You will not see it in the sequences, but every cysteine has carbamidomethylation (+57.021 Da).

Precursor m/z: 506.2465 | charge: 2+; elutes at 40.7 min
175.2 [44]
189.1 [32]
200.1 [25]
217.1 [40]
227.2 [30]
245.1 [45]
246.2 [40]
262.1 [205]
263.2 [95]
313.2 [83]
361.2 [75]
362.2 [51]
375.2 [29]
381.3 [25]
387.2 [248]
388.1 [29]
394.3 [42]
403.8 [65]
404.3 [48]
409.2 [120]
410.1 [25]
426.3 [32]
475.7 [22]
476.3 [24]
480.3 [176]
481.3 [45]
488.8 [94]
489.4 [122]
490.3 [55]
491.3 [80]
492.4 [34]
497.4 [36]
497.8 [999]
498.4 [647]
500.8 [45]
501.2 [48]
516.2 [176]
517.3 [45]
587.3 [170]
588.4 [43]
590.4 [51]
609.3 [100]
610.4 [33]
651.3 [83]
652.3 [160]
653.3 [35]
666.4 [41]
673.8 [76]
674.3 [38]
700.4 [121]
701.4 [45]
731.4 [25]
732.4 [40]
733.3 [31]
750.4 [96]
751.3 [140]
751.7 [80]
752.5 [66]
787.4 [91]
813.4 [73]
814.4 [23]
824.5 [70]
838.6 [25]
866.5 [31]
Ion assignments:
m/z 404.3: y4
m/z 491.3: y5
m/z 651.3: y6
m/z 750.4: y7
m/z 262.1: b2
m/z 361.2: b3
m/z 387.2: y4-NH3
m/z 732.4: y7-H2O
m/z 245.1: b2-NH3
m/z 590.4: b5-H2O
m/z 388.1: y4-NH3 iso1
m/z 492.4: y5 iso1
Candidate: FNVCSGTVK
Assignment confidence: 0.98
Elemental formula: C43H70N12O14S
Monoisotopic mass: 1010.4855 Da
Precursor error: -7.0 ppm
Bond coverage: 4 of 8
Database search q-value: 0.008
From protein: Autophagy-related protein 27 (AB1Y20_017971, A0AB34JN66)
Protein positions: 81-89
Organism: Prymnesium parvum
Observed mass: 1010.478 Da

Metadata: Taxon: Prymnesium parvum. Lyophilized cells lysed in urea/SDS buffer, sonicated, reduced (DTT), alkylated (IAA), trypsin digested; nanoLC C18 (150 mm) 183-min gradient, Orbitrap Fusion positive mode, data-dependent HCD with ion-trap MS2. Recorded for this sample: strain: 12B1; material: lyophilized cell pellet; extract: tryptic peptides (urea/SDS lysate). Digestion was done with trypsin. Measured on Orbitrap Fusion (CID). Fragments were measured at unit resolution, so match them within 0.5 m/z.